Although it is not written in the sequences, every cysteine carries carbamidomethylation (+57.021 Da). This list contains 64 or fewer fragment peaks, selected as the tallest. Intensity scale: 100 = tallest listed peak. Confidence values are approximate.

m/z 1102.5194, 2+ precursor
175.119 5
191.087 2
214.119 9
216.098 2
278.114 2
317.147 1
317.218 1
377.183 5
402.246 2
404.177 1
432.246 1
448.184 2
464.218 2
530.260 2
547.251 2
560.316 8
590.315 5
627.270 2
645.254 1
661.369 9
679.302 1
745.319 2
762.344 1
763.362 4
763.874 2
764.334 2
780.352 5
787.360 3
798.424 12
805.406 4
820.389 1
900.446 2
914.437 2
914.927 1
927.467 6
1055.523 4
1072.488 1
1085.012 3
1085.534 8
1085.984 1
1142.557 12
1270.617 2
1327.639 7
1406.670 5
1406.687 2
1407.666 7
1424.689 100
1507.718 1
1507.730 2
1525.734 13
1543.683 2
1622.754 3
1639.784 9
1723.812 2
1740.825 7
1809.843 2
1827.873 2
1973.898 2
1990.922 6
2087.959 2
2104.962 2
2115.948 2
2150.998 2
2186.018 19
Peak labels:
175.119 → y1
214.119 → b2
216.098 → int. TN
278.114 → int. NY
317.147 → int. TNT
377.183 → b3
402.246 → y3
404.177 → int. STNT
464.218 → b4
547.251 → b5-H2O
560.316 → y5
661.369 → y6
679.302 → b6
762.344 → b7-H2O
780.352 → b7
798.424 → y7
820.389 → y15++
914.437 → y17++
927.467 → y8
1055.523 → y9
1142.557 → y10
1270.617 → y11
1327.639 → y12
1406.670 → y13-H2O
1407.666 → y13-NH3
1424.689 → y13
1507.730 → y14-H2O
1525.734 → y14
1543.683 → b14
1622.754 → y15-NH3
1639.784 → y15
1723.812 → y16-NH3
1740.825 → y16
1809.843 → y17-H2O
1827.873 → y17
1973.898 → y18-NH3
1990.922 → y18
2087.959 → y19-NH3
2104.962 → y19
Suggested sequence: VNYSTNTPGQSQEHTGTQVR
Estimated confidence: confident
Not ruled out: none in contention
Mods: none
Formula: C90H142N30O35
Monoisotopic mass: 2203.0254 Da
Mass error: -0.5 ppm
Share of listed intensity explained: 78%
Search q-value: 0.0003
Source protein: Alkaline phosphatase (phoA2, A0ABY3Z2N8)
Position in protein: 410-429
Neutral mass: 2203.024 Da
Order taken from the database: G16-T17, Q18-V19

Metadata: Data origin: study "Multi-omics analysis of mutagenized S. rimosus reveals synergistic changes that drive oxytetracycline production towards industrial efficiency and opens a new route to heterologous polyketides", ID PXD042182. Biological source: Streptomyces rimosus subsp. rimosus. The sample: material: cells. Protein cleavage by trypsin. The peptides were measured on Q Exactive HF. Fragment peaks have been charge-reduced to 1+ wherever their charge could be determined.